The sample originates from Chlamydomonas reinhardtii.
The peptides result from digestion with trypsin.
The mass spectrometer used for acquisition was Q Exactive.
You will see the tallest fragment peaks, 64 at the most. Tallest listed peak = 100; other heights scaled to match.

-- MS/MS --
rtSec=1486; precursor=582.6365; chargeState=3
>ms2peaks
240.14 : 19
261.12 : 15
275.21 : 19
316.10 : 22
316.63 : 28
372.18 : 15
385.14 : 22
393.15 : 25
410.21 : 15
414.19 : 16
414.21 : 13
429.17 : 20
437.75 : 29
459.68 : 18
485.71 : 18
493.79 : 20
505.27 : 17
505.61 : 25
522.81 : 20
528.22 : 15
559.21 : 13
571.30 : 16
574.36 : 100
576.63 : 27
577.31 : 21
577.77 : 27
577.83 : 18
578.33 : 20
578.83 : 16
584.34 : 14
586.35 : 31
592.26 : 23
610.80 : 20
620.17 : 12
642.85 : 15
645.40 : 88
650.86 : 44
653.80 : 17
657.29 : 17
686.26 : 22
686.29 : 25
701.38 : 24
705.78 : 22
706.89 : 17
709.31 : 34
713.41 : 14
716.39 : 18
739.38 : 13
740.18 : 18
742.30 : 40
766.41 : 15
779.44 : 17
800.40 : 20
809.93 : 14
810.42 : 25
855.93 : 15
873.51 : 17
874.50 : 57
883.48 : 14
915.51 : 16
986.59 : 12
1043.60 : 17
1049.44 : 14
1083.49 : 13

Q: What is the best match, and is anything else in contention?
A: QSTEEQGLDLAAVEKK
Probability: 99%

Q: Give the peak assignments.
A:
275.21	y2
429.17	b4-NH3
493.79	y9^2+
574.36	y5
576.63	precursor-H2O^3+
577.83	y11-NH3^2+
578.33	y11-NH3^2+ 13C
586.35	y11^2+
645.40	y6
650.86	y12^2+
686.26	b6-NH3
742.30	b7-H2O
800.40	b15^2+
873.51	y8
986.59	y9
1043.60	y10
1083.49	b10-H2O

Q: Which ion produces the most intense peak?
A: The signal at m/z 574.36 is annotated y5: the last 5 residues (AVEKK), charge 1+.